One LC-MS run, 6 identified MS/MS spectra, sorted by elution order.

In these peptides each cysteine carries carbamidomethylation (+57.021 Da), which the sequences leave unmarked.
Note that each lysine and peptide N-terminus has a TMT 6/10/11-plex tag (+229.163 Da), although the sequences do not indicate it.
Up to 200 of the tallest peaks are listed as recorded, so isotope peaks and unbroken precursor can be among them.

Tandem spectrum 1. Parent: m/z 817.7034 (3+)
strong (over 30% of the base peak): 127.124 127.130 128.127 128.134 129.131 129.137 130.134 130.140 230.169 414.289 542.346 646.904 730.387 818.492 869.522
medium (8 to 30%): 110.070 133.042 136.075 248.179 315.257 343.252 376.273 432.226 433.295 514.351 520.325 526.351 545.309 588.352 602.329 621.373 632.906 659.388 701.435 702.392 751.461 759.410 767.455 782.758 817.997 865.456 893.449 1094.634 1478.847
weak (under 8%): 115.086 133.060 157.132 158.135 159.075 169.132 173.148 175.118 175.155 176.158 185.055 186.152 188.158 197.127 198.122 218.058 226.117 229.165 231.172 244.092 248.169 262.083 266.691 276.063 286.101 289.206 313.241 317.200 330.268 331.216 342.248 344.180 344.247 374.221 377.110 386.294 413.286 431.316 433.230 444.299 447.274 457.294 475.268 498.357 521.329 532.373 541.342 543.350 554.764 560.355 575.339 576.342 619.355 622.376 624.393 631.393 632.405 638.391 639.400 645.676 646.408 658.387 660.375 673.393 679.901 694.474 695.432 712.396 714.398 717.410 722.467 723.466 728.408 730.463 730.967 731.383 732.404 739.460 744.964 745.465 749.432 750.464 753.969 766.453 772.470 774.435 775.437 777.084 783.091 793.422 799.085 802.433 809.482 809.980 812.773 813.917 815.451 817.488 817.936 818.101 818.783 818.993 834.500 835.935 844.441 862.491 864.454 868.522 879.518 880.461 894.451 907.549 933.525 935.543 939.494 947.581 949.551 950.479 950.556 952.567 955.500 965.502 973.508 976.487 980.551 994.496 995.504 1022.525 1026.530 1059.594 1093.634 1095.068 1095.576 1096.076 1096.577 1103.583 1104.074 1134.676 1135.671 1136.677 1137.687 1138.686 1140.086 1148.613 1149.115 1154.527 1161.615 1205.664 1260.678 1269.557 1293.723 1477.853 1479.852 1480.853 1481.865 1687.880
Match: SDIGQYTCDCGTDQTSGK 99%
Mass error: -8.6 ppm
Stretches of unproven order: none
Peak identities: 376.273 is y1; 433.295 is y2; 520.325 is y3; 621.373 is y4; 749.432 is y5; 864.454 is y6; 965.502 is y7; 1022.525 is y8; 317.200 is b1; 432.226 is b2; 545.309 is b3; 602.329 is b4; 730.387 is b5; 893.449 is b6; 994.496 is b7; 1154.527 is b8; 1269.557 is b9; 732.404 is y5-NH3; 976.487 is b7-H2O; 289.206 is a1; 702.392 is a5; 865.456 is a6; 377.110 is internal TCD; 133.042 is immonium C(cam); 136.075 is immonium Y; 230.169 is intact tag; 127.124 is tag reporter; 127.130 is tag reporter; 128.127 is tag reporter; 128.134 is tag reporter; 129.131 is tag reporter; 129.137 is tag reporter; 130.134 is tag reporter; 130.140 is tag reporter; 231.172 is intact tag iso1; 433.230 is b2 iso1; 521.329 is y3 iso1; 622.376 is y4 iso1; 894.451 is b6 iso1; 995.504 is b7 iso1

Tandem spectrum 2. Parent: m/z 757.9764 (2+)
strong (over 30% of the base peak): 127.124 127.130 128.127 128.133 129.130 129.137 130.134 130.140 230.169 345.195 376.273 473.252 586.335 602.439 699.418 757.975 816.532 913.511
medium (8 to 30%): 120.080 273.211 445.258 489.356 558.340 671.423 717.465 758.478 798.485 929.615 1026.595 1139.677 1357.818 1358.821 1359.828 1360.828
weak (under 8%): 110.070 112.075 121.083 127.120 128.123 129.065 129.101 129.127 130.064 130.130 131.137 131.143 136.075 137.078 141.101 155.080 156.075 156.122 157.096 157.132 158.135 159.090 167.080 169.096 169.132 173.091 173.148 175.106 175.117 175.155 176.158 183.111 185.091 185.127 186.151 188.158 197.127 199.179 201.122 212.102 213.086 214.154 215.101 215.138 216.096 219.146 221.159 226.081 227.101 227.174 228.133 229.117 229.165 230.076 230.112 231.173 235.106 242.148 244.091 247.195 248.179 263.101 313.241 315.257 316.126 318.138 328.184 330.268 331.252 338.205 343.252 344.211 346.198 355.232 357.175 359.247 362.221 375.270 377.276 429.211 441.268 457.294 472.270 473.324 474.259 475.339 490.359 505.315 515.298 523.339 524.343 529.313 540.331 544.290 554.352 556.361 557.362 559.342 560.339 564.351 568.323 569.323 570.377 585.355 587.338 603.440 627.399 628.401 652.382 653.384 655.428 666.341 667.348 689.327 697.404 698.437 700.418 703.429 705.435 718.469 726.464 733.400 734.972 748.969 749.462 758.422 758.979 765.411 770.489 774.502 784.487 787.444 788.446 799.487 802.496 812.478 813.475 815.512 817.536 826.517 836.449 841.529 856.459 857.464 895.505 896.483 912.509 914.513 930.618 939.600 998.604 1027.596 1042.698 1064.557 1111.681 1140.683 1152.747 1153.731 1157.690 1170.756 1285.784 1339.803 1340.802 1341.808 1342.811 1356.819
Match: DQLIVDLLK 99%
Mass error: -6.8 ppm
Stretches of unproven order: none
Peak identities: 376.273 is y1; 489.356 is y2; 602.439 is y3; 717.465 is y4; 816.532 is y5; 929.615 is y6; 1042.698 is y7; 1170.756 is y8; 345.195 is b1; 473.252 is b2; 586.335 is b3; 699.418 is b4; 798.485 is b5; 913.511 is b6; 1026.595 is b7; 1139.677 is b8; 359.247 is y1-NH3; 1152.747 is y8-H2O; 1153.731 is y8-NH3; 568.323 is b3-H2O; 895.505 is b6-H2O; 896.483 is b6-NH3; 445.258 is a2; 558.340 is a3; 671.423 is a4; 770.489 is a5; 998.604 is a7; 1111.681 is a8; 748.969 is p-H2O++; 749.462 is p-NH3++; 757.975 is p++; 199.179 is internal LI-CO; 201.122 is internal DL-CO; 214.154 is internal QL-CO; 215.101 is internal VD; 227.174 is internal LI; 229.117 is internal DL; 242.148 is internal QL; 328.184 is internal IVD; 355.232 is internal QLI; 441.268 is internal LIVD; 230.169 is intact tag; 127.120 is tag reporter; 127.124 is tag reporter; 127.130 is tag reporter; 128.123 is tag reporter; 128.127 is tag reporter; 128.133 is tag reporter; 129.127 is tag reporter; 129.130 is tag reporter; 129.137 is tag reporter; 130.130 is tag reporter; 130.134 is tag reporter; 130.140 is tag reporter; 131.137 is tag reporter; 131.143 is tag reporter; 231.173 is intact tag iso1; 346.198 is b1 iso1; 377.276 is y1 iso1; 474.259 is b2 iso1; 490.359 is y2 iso1; 559.342 is a3 iso1; 587.338 is b3 iso1; 603.440 is y3 iso1; 700.418 is b4 iso1; 718.469 is y4 iso1; 758.478 is p++ iso1; 758.979 is p++ iso2; 799.487 is b5 iso1; 817.536 is y5 iso1; 914.513 is b6 iso1; 930.618 is y6 iso1; 1027.596 is b7 iso1; 1140.683 is b8 iso1

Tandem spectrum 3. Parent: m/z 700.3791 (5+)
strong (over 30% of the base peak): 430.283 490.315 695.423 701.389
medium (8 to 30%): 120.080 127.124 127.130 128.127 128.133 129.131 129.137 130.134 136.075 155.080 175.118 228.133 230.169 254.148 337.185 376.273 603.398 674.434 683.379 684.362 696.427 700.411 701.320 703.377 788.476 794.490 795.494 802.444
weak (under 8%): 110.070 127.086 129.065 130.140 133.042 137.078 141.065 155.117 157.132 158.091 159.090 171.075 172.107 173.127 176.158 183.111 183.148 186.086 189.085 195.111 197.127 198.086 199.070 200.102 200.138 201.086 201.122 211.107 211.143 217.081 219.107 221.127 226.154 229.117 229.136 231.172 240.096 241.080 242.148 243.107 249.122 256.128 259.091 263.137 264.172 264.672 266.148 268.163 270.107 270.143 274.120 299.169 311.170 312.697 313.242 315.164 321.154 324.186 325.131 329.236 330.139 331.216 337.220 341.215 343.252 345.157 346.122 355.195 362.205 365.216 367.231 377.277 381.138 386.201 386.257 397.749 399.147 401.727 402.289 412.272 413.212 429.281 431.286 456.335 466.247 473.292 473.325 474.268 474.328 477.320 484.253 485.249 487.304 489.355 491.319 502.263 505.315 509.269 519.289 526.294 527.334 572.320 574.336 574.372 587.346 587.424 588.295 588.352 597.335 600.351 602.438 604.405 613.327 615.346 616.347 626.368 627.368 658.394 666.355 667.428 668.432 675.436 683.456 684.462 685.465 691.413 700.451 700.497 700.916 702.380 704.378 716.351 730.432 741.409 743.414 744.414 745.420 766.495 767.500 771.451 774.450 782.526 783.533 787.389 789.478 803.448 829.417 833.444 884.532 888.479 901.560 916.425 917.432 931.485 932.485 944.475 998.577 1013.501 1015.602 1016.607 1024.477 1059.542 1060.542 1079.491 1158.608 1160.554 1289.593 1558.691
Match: TVPPAVPGVTFLSGGQSEEEASINLNAINK 90%
Mass error: -6.5 ppm
Stretches of unproven order: P4-A5, P7-I23
Peak identities: 376.273 is y1; 490.315 is y2; 603.398 is y3; 674.434 is y4; 788.476 is y5; 901.560 is y6; 1015.602 is y7; 331.216 is b1; 430.283 is b2; 527.334 is b3; 695.423 is b5; 794.490 is b6; 473.292 is y2-NH3; 771.451 is y5-NH3; 884.532 is y6-NH3; 998.577 is y7-NH3; 412.272 is b2-H2O; 402.289 is a2; 667.428 is a5; 766.495 is a6; 127.086 is internal PG-CO; 155.080 is internal PG; 158.091 is internal GQ-CO; 173.127 is internal VT-CO; 183.111 is internal VT-H2O; 186.086 is internal GQ; 189.085 is internal SE-CO; 195.111 is internal PP; 197.127 is internal VP; 199.070 is internal SE-H2O; 200.138 is internal IN-CO; 201.086 is internal EA; 201.122 is internal VT; 217.081 is internal SE; 221.127 is internal TF-CO; 228.133 is internal IN; 241.080 is internal EE-H2O; 243.107 is internal GGQ; 249.122 is internal TF; 254.148 is internal VPG; 259.091 is internal EE; 266.148 is internal PPA; 268.163 is internal PAV; 299.169 is internal LNA; 315.164 is internal SIN; 330.139 is internal SGGQ; 341.215 is internal INL; 346.122 is internal SEE; 355.195 is internal PGVT; 362.205 is internal TFL; 365.216 is internal VPPA; 386.201 is internal ASIN; 413.212 is internal NLNA; 502.263 is internal PGVTF; 519.289 is internal PPAVPG; 615.346 is internal PGVTFL; 120.080 is immonium F; 230.169 is intact tag; 127.124 is tag reporter; 127.130 is tag reporter; 128.127 is tag reporter; 128.133 is tag reporter; 129.131 is tag reporter; 129.137 is tag reporter; 130.134 is tag reporter; 130.140 is tag reporter; 229.136 is internal IN iso1; 231.172 is intact tag iso1; 377.277 is y1 iso1; 431.286 is b2 iso1; 491.319 is y2 iso1; 604.405 is y3 iso1; 616.347 is internal PGVTFL iso1; 668.432 is a5 iso1; 675.436 is y4 iso1; 696.427 is b5 iso1; 767.500 is a6 iso1; 789.478 is y5 iso1; 795.494 is b6 iso1; 1016.607 is y7 iso1

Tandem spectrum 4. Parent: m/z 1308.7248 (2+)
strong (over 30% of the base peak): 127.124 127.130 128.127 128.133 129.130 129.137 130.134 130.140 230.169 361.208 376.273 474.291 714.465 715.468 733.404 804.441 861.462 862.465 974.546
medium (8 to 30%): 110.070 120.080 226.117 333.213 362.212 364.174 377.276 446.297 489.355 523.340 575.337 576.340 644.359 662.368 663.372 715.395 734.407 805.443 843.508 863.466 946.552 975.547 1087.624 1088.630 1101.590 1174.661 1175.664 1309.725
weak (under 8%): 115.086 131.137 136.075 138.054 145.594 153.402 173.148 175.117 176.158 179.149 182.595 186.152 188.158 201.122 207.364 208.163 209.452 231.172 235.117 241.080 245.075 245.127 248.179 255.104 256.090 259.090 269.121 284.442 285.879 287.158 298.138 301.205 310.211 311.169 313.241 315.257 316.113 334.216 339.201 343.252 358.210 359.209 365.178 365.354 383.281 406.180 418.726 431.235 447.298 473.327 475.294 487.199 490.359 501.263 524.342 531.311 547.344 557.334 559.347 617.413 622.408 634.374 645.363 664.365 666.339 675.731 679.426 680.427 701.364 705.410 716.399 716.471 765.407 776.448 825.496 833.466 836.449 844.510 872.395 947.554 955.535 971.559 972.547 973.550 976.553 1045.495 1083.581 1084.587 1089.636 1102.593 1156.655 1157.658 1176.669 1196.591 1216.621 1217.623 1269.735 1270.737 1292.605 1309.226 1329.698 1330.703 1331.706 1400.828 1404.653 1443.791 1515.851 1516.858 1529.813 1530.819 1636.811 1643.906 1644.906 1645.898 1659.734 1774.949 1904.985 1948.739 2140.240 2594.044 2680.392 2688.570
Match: MITSAAGIISLLDEEEPQLK 99%
Mass error: -5.6 ppm
Stretches of unproven order: none
Peak identities: 376.273 is y1; 489.355 is y2; 617.413 is y3; 714.465 is y4; 843.508 is y5; 972.547 is y6; 1101.590 is y7; 1216.621 is y8; 1329.698 is y9; 1529.813 is y11; 765.407 is y11++; 361.208 is b1; 474.291 is b2; 575.337 is b3; 662.368 is b4; 733.404 is b5; 804.441 is b6; 861.462 is b7; 974.546 is b8; 1087.624 is b9; 1174.661 is b10; 1400.828 is b12; 1515.851 is b13; 825.496 is y5-H2O; 1083.581 is y7-H2O; 644.359 is b4-H2O; 715.395 is b5-H2O; 1156.655 is b10-H2O; 1269.735 is b11-H2O; 333.213 is a1; 446.297 is a2; 547.344 is a3; 634.374 is a4; 705.410 is a5; 776.448 is a6; 833.466 is a7; 946.552 is a8; 201.122 is internal IS; 226.117 is internal PQ; 241.080 is internal EE-H2O; 245.075 is internal DE; 259.090 is internal EE; 339.201 is internal PQL; 487.199 is internal LDEE; 230.169 is intact tag; 127.124 is tag reporter; 127.130 is tag reporter; 128.127 is tag reporter; 128.133 is tag reporter; 129.130 is tag reporter; 129.137 is tag reporter; 130.134 is tag reporter; 130.140 is tag reporter; 131.137 is tag reporter; 231.172 is intact tag iso1; 334.216 is a1 iso1; 362.212 is b1 iso1; 377.276 is y1 iso1; 447.298 is a2 iso1; 475.294 is b2 iso1; 490.359 is y2 iso1; 576.340 is b3 iso1; 645.363 is b4-H2O iso1; 663.372 is b4 iso1; 715.468 is y4 iso1; 716.399 is b5-H2O iso1; 716.471 is y4 iso2; 734.407 is b5 iso1; 805.443 is b6 iso1; 844.510 is y5 iso1; 862.465 is b7 iso1; 863.466 is b7 iso2; 947.554 is a8 iso1; 973.550 is y6 iso1; 975.547 is b8 iso1; 976.553 is b8 iso2; 1088.630 is b9 iso1; 1089.636 is b9 iso2; 1102.593 is y7 iso1; 1157.658 is b10-H2O iso1; 1175.664 is b10 iso1; 1176.669 is b10 iso2; 1217.623 is y8 iso1; 1270.737 is b11-H2O iso1; 1330.703 is y9 iso1; 1331.706 is y9 iso2; 1516.858 is b13 iso1; 1530.819 is y11 iso1

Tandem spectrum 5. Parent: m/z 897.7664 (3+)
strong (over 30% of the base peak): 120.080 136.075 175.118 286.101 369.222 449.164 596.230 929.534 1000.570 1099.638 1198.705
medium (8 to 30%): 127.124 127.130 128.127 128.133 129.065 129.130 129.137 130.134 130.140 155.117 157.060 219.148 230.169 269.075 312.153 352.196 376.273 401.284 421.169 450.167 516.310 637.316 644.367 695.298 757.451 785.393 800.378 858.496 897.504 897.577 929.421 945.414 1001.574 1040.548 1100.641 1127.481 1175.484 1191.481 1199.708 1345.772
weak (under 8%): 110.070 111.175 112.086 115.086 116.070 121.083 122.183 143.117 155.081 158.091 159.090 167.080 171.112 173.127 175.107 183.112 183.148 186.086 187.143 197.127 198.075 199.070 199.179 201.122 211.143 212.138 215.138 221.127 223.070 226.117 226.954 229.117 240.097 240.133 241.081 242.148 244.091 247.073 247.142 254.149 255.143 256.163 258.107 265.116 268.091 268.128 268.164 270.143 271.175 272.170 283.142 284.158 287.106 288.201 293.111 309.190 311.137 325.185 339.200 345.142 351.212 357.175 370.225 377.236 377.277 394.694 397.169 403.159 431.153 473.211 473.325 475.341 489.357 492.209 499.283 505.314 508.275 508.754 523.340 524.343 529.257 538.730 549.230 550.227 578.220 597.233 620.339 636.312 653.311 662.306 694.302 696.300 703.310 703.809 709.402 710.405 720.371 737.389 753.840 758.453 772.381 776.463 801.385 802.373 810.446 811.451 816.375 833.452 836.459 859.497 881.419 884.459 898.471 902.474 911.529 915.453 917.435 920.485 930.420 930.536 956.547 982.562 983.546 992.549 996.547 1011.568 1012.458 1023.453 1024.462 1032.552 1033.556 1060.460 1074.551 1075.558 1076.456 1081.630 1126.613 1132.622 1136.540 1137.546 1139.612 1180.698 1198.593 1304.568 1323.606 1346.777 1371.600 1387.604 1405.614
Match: FMEYEM[+15.9949]DLTFVGVVGMLDPPR 95%
Mass error: -8.3 ppm
Stretches of unproven order: G12-V13, G15-D18
Peak identities: 175.118 is y1; 272.170 is y2; 369.222 is y3; 785.393 is y7; 884.459 is y8; 1040.548 is y10; 1139.612 is y11; 377.236 is b1; 508.275 is b2; 637.316 is b3; 800.378 is b4; 929.421 is b5; 1076.456 is b6; 1191.481 is b7; 1304.568 is b8; 1405.614 is b9; 158.091 is y1-NH3; 255.143 is y2-NH3; 351.212 is y3-H2O; 352.196 is y3-NH3; 1012.458 is b6-CH4SO; 1127.481 is b7-CH4SO; 1387.604 is b9-H2O; 772.381 is a4; 256.163 is internal VGV; 112.086 is immonium R-NH3; 120.080 is immonium F; 136.075 is immonium Y; 230.169 is intact tag; 127.124 is tag reporter; 127.130 is tag reporter; 128.127 is tag reporter; 128.133 is tag reporter; 129.130 is tag reporter; 129.137 is tag reporter; 130.134 is tag reporter; 130.140 is tag reporter; 121.083 is immonium F iso1; 370.225 is y3 iso1; 801.385 is b4 iso1; 930.420 is b5 iso1

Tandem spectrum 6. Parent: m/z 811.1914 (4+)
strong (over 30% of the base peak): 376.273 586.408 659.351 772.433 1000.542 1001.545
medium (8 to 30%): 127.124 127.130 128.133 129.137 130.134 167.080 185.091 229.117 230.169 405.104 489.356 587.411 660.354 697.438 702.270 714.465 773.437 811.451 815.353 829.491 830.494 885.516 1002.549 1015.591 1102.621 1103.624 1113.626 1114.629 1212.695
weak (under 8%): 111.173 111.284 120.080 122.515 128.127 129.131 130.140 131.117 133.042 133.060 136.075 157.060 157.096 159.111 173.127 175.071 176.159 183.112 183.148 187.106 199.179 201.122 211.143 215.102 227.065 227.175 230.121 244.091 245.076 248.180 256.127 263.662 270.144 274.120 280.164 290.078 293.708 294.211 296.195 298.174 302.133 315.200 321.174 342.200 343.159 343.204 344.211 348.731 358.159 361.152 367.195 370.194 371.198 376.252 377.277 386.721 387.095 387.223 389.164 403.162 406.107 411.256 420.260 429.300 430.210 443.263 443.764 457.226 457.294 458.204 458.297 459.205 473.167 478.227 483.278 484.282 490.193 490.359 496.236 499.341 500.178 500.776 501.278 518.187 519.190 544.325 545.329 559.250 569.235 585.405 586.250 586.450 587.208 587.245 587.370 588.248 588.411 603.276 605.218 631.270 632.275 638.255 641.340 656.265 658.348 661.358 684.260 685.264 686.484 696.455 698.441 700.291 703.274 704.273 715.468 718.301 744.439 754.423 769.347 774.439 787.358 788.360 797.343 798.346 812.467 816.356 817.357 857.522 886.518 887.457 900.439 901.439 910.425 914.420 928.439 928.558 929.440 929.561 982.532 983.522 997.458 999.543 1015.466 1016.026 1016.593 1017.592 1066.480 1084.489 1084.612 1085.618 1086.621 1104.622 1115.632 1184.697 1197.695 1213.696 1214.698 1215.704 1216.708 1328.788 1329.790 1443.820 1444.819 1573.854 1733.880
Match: NLSDLIDLVPSLCEDLLSSVDQPLK 99%
Mass error: -6.3 ppm
Stretches of unproven order: P10-E14
Peak identities: 376.273 is y1; 489.356 is y2; 586.408 is y3; 293.708 is y3++; 714.465 is y4; 829.491 is y5; 928.558 is y6; 1015.591 is y7; 1102.621 is y8; 1215.704 is y9; 1328.788 is y10; 1443.820 is y11; 344.211 is b1; 457.294 is b2; 544.325 is b3; 659.351 is b4; 772.433 is b5; 885.516 is b6; 1000.542 is b7; 1113.626 is b8; 1212.695 is b9; 696.455 is y4-H2O; 697.438 is y4-NH3; 1084.612 is y8-H2O; 1197.695 is y9-H2O; 641.340 is b4-H2O; 754.423 is b5-H2O; 982.532 is b7-H2O; 983.522 is b7-NH3; 429.300 is a2; 744.439 is a5; 857.522 is a6; 1184.697 is a9; 157.060 is internal SS-H2O; 157.096 is internal PS-CO; 159.111 is internal SV-CO; 167.080 is internal PS-H2O; 173.127 is internal LS-CO; 175.071 is internal SS; 183.112 is internal LS-H2O; 183.148 is internal PL-CO; 185.091 is internal PS; 187.106 is internal SV; 199.179 is internal LI-CO; 201.122 is internal LS; 211.143 is internal PL; 215.102 is internal VD; 227.065 is internal ED-H2O; 227.175 is internal LI; 229.117 is internal DL; 244.091 is internal DQ; 245.076 is internal ED; 274.120 is internal LC; 280.164 is internal PSL-H2O; 290.078 is internal CE; 298.174 is internal PSL; 302.133 is internal SVD; 342.200 is internal DLI; 343.159 is internal VDQ; 358.159 is internal EDL; 361.152 is internal SLC; 387.095 is internal CED-H2O; 387.223 is internal LSSV; 389.164 is internal SSVD; 403.162 is internal LCE; 405.104 is internal CED; 457.226 is internal DLID; 458.204 is internal PSLC; 490.193 is internal SLCE; 518.187 is internal LCED; 587.245 is internal PSLCE; 702.270 is internal PSLCED; 133.042 is immonium C(cam); 230.169 is intact tag; 127.124 is tag reporter; 127.130 is tag reporter; 128.127 is tag reporter; 128.133 is tag reporter; 129.131 is tag reporter; 129.137 is tag reporter; 130.134 is tag reporter; 130.140 is tag reporter; 230.121 is internal DL iso1; 294.211 is y3++ iso1; 343.204 is internal DLI iso1; 377.277 is y1 iso1; 406.107 is internal CED iso1; 458.297 is b2 iso1; 459.205 is internal PSLC iso1; 490.359 is y2 iso1; 519.190 is internal LCED iso1; 545.329 is b3 iso1; 588.248 is internal PSLCE iso1; 660.354 is b4 iso1; 661.358 is b4 iso2; 698.441 is y4-NH3 iso1; 703.274 is internal PSLCED iso1; 704.273 is internal PSLCED iso2; 715.468 is y4 iso1; 773.437 is b5 iso1; 774.439 is b5 iso2; 830.494 is y5 iso1; 886.518 is b6 iso1; 929.561 is y6 iso1; 1001.545 is b7 iso1; 1002.549 is b7 iso2; 1016.593 is y7 iso1; 1017.592 is y7 iso2; 1103.624 is y8 iso1; 1104.622 is y8 iso2; 1114.629 is b8 iso1; 1115.632 is b8 iso2; 1213.696 is b9 iso1; 1214.698 is b9 iso2; 1216.708 is y9 iso1; 1329.790 is y10 iso1; 1444.819 is y11 iso1

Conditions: Digestion of the proteins employed trypsin. Frag. method: HCD.